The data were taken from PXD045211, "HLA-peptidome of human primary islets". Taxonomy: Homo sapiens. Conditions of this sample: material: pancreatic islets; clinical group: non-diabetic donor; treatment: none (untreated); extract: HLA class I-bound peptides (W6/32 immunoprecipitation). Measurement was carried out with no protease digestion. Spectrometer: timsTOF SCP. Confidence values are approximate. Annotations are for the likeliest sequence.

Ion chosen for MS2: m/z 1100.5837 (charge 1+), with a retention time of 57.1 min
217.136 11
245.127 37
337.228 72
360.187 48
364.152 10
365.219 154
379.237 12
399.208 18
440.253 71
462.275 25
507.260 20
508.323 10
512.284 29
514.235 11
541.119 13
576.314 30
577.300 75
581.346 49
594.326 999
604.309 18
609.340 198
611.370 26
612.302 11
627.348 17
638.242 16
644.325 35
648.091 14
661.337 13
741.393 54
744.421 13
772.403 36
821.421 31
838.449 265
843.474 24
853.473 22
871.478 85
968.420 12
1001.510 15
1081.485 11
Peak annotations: [(440.253, "y4"), (594.326, "y6 +PG"), (741.393, "y7 +F"), (838.449, "y8 +P"), (1001.510, "y9 +Y"), (360.187, "b3 +VYP"), (507.260, "b4 +F"), (604.309, "b5 +P"), (661.337, "b6 +G"), (871.478, "b8 +PI"), (577.300, "y6-NH3"), (821.421, "y8-NH3"), (853.473, "b8-H2O"), (576.314, "a5"), (843.474, "a8"), (217.136, "PF-CO internal"), (245.127, "PF internal"), (365.219, "PGPI internal"), (399.208, "PFPG internal"), (462.275, "PGPIP internal"), (609.340, "PFPGPI internal")]
Peptide call: VYPFPGPIPN (confident)
Theoretical neutral mass: 1099.5702 Da
Precursor mass error: +5.6 ppm
Matched intensity: 85%
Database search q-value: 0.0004
Protein match: Beta-casein (CSN2, P02666)
Residues: 74-83
Order taken from the database: P7-I8, P9-N10